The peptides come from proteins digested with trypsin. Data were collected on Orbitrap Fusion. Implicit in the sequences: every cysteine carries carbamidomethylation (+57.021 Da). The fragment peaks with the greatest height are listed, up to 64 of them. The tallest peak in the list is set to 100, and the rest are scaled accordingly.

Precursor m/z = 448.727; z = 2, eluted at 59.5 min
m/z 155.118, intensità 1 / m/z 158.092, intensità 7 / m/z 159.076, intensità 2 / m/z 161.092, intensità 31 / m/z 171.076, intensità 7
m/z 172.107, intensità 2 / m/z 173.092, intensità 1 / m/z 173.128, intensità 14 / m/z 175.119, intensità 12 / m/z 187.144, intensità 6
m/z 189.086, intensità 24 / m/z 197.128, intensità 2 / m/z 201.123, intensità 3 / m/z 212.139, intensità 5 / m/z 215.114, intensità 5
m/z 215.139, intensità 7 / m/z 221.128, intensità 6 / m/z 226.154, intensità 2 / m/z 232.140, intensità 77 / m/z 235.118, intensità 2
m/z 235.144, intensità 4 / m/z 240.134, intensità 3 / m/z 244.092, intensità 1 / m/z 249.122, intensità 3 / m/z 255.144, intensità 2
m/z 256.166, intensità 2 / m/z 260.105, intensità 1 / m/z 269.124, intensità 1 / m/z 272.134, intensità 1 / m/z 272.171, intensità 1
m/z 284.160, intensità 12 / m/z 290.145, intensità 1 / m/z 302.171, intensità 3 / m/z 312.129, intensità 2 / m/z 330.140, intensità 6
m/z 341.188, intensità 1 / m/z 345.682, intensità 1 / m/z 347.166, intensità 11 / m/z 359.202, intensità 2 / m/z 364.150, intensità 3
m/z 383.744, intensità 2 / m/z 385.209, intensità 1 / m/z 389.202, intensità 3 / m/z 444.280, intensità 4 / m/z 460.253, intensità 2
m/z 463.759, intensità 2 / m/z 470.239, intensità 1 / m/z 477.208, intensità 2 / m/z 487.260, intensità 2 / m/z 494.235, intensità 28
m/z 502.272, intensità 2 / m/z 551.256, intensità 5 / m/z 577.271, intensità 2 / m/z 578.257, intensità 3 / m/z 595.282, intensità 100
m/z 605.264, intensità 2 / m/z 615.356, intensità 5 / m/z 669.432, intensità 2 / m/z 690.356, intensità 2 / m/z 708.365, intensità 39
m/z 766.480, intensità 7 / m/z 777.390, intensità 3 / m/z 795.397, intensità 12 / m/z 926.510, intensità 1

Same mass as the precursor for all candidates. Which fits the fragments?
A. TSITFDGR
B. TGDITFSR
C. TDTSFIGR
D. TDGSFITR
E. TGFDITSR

The answer is A. Match counts for b and y ions: 9 for A, 3 for B, 3 for C, 2 for D and 3 for E.

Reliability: secure
Marked peaks: y(1)-17 158.092, a(2) 161.092, b(2)-18 171.076, int. SI-28 173.128, y(1) 175.119, int. IT-28 187.144, b(2) 189.086, int. IT-18 197.128, int. SI 201.123, y(2)-17 215.114, int. IT 215.139, int. TF-28 221.128, y(2) 232.140, int. TF 249.122, b(3)-18 284.160, b(3) 302.171, y(3)-17 330.140, y(6)-18^2 345.682, y(3) 347.166, int. TFD 364.150, b(4)-18 385.209, y(4)-17 477.208, y(4) 494.235, y(5)-18 577.271, y(5)-17 578.257, y(5) 595.282, y(6)-18 690.356, y(6) 708.365, y(7)-18 777.390, y(7) 795.397
Probably mixed in: GTYVCPPKPSLK (3+, m/z 449.58): b(2) 159.076, y(4) 444.280, y(6) 669.432, y(7) 766.480, y(8) 926.510